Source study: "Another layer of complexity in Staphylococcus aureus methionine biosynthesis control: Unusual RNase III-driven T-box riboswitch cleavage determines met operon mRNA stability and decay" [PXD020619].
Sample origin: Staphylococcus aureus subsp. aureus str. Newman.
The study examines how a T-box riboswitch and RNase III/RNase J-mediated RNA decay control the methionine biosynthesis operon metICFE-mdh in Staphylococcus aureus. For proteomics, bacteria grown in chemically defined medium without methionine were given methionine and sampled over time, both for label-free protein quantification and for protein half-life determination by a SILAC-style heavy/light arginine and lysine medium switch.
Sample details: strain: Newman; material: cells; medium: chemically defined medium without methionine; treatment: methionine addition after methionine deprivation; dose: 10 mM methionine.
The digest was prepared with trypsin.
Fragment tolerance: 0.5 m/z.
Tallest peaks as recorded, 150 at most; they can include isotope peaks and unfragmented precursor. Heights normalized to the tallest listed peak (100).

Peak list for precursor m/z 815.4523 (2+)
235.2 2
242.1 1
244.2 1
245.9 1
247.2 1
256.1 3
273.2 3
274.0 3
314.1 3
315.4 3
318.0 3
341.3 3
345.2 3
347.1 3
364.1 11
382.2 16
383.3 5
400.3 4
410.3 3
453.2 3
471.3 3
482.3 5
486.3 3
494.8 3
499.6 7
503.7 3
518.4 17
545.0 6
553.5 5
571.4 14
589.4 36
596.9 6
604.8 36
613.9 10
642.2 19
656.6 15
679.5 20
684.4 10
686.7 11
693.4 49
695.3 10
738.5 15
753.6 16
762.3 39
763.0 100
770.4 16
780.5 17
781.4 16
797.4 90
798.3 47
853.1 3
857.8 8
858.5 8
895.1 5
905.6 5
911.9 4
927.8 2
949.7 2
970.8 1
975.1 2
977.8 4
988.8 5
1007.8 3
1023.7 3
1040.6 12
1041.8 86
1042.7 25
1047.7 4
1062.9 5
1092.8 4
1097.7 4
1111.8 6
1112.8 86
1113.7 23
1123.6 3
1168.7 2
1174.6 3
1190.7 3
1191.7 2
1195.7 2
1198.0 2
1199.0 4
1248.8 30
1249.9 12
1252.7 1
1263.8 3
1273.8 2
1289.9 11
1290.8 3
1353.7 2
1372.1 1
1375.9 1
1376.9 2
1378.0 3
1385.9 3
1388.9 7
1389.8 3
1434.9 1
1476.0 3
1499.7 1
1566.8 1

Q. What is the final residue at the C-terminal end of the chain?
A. That is lysine (K).

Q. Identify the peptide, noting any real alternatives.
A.
#1 MIHK(+8)APNTSSTIVSK(+8) - 99%

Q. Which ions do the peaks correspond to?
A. y3 (341.3), b3-H2O (364.1), b3 (382.2), b3 iso1 (383.3), b4 (518.4), b5-H2O (571.4), b5 (589.4), y6 (642.2), y13-H2O++ (684.4), b6 (686.7), y13++ (693.4), b14++ (738.5), y10-H2O (1023.7), y10 (1041.8), y10 iso1 (1042.7), a10 (1047.7), y11 (1112.8), y11 iso1 (1113.7), y12 (1248.8), y12 iso1 (1249.9), b12 (1289.9), b12 iso1 (1290.8), y13 (1385.9), b13 (1388.9), b13 iso1 (1389.8), b14 (1476.0)

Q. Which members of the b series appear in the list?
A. b3, b4, b5, b6, b12, b13 and b14.

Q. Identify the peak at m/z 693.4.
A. You are looking at y13++ at m/z 693.4, which corresponds to the last 13 residues (HKAPNTSSTIVSK), charge 2+.

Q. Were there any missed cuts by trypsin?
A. Missed sites: 0.

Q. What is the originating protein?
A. Iron-sulfur cluster assembly SufBD family protein SAV0846 (SAV0846, Q99VF9), residues 331 to 345.